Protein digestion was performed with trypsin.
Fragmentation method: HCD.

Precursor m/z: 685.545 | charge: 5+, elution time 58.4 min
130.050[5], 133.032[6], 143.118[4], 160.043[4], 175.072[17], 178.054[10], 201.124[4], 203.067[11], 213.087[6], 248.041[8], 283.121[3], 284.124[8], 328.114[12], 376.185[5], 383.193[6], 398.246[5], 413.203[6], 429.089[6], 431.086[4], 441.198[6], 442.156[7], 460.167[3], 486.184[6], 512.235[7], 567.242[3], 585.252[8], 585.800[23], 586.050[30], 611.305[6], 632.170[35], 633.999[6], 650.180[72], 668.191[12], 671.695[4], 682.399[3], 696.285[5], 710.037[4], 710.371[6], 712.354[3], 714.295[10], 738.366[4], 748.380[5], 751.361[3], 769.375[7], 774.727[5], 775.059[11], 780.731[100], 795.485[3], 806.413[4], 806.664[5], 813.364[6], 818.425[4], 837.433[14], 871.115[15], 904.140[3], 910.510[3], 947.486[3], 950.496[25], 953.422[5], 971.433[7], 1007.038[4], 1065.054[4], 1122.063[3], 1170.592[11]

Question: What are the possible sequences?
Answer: DSPDAVEVTGLPDDIPFRNPNTYDIHRLEK (confidence 99%)

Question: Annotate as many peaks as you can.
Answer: 682.399 is y5 | 795.485 is y6 | 398.246 is y6²⁺ | 910.510 is y7 | 950.496 is y15²⁺ | 633.999 is y15³⁺ | 1007.038 is y16²⁺ | 671.695 is y16³⁺ | 710.037 is y17³⁺ | 1122.063 is y18²⁺ | 748.380 is y18³⁺ | 1170.592 is y19²⁺ | 780.731 is y19³⁺ | 818.425 is y20³⁺ | 837.433 is y21³⁺ | 871.115 is y22³⁺ | 904.140 is y23³⁺ | 203.067 is b2 | 486.184 is b5 | 585.252 is b6 | 714.295 is b7 | 813.364 is b8 | 971.433 is b10 | 567.242 is b6-H2O | 696.285 is b7-H2O | 953.422 is b10-H2O | 175.072 is a2 | 201.124 is internal VT | 213.087 is internal PD | 284.124 is internal PDA | 328.114 is internal PDD | 383.193 is internal PDAV | 441.198 is internal LPDD | 512.235 is internal PDAVE | 611.305 is internal PDAVEV | 710.371 is y17³⁺+i